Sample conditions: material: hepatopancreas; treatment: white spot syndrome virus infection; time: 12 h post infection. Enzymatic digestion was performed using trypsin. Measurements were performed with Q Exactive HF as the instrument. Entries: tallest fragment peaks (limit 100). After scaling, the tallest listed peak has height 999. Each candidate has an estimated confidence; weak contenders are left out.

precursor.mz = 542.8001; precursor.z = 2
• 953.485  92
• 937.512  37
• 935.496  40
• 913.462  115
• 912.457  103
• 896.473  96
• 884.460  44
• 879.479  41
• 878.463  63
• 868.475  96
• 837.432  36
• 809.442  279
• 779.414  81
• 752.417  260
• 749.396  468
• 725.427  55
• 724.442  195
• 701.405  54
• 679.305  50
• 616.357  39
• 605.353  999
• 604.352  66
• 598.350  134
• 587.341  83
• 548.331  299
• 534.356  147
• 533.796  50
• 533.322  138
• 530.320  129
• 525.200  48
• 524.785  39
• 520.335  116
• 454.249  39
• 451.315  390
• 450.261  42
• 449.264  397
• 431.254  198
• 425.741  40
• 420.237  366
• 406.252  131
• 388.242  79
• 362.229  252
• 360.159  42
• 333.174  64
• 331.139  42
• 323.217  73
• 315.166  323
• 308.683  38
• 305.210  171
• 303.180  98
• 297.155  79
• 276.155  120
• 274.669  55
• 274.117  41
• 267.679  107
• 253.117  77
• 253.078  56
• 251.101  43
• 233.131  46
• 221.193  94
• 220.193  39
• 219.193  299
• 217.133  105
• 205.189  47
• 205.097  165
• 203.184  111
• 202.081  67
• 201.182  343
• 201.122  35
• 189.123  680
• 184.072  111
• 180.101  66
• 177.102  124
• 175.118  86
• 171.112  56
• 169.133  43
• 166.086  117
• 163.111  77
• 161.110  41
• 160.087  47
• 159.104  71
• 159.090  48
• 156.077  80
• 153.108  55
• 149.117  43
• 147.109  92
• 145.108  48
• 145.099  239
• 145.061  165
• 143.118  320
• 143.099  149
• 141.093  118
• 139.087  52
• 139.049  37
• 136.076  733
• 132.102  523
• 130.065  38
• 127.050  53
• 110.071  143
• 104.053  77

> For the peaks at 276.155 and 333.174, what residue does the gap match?
The observed gap, 57.019, agrees with the residue mass of glycine (G), 57.021.

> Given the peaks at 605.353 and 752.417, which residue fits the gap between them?
Observed difference: 147.064. Matching residue: phenylalanine (F). Residue mass: 147.068.

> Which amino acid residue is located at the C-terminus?
The residue is leucine or isoleucine (L/I).

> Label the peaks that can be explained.
m/z 132.102: y1 +L
m/z 189.123: y2 +G
m/z 276.155: y3 +S
m/z 333.174: y4 +G
m/z 362.229: b1 +[iTRAQ8plex]-G
m/z 449.264: b2 +S
m/z 548.331: b3 +V
m/z 605.353: b4 +G
m/z 752.417: b5 +F
m/z 809.442: b6 +G
m/z 896.473: b7 +S
m/z 953.485: b8 +G
m/z 171.112: y2-H2O
m/z 315.166: y4-H2O
m/z 431.254: b2-H2O
m/z 530.320: b3-H2O
m/z 587.341: b4-H2O
m/z 878.463: b7-H2O
m/z 935.496: b8-H2O
m/z 520.335: a3
m/z 868.475: a7
m/z 533.796: parent-H2O^2
m/z 184.072: internal-GSG-H2O
m/z 202.081: internal-GSG
m/z 305.210: tag ion

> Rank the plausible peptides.
[iTRAQ8plex]-GSVGFGSGL (confidence 99%)

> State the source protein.
Elongation factor 2 (C7M84_017234, A0A423SKS4), residues 215 to 223; it is shared, with other genes numbering 2.

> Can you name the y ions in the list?
y1, y2, y3 and y4.

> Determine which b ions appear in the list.
b1, b2, b3, b4, b5, b6, b7 and b8.